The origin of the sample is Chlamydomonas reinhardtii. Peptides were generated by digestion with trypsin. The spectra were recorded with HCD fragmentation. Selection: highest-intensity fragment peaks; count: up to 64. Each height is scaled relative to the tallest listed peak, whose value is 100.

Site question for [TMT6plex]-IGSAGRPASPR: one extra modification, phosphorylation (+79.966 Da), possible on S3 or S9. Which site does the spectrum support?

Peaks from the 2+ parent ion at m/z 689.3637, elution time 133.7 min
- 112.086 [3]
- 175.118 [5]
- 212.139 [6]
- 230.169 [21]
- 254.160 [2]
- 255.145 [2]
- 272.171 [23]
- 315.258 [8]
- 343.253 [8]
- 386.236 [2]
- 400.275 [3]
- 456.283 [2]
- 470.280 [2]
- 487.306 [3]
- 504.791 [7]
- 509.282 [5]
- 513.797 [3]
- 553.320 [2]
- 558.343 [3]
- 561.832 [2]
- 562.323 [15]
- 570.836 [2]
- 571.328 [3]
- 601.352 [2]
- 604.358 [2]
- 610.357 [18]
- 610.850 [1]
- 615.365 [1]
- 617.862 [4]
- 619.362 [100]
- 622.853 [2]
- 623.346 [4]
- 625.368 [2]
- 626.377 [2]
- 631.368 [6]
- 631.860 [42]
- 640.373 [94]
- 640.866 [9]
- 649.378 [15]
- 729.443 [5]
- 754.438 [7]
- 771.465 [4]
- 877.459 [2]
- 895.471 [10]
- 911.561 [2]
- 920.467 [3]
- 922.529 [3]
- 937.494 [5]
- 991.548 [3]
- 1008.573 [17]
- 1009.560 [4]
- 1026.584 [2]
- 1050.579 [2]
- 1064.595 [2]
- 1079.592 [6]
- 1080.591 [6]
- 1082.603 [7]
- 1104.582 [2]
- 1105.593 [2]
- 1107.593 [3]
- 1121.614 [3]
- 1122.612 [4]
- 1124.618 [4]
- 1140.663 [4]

The modification sits at S9, so the peptide is [TMT6plex]-IGSAGRPAS[Phospho]PR. The ions b_3 at 487.306, b_4 at 558.343 and b_6 at 771.465 fit S9 and not S3.

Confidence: confident, 99%
Fragment annotation: 640.373 = precursor-98(2+), 272.171 = y_2, 230.169 = cleaved tag, 1008.573 = b_9-98, 343.253 = b_1, 315.258 = a_1, 754.438 = b_6-17, 504.791 = b_9-98(2+), 175.118 = y_1, 937.494 = y_10-98, 509.282 = y_5-98, 771.465 = b_6, 112.086 = imm. R-17, 487.306 = b_3, 558.343 = b_4, 922.529 = b_8-17, 400.275 = b_2, 386.236 = b_6(2+), 553.320 = b_10-98(2+), 470.280 = b_8(2+), 254.160 = y_2-18, 255.145 = y_2-17, 615.365 = b_5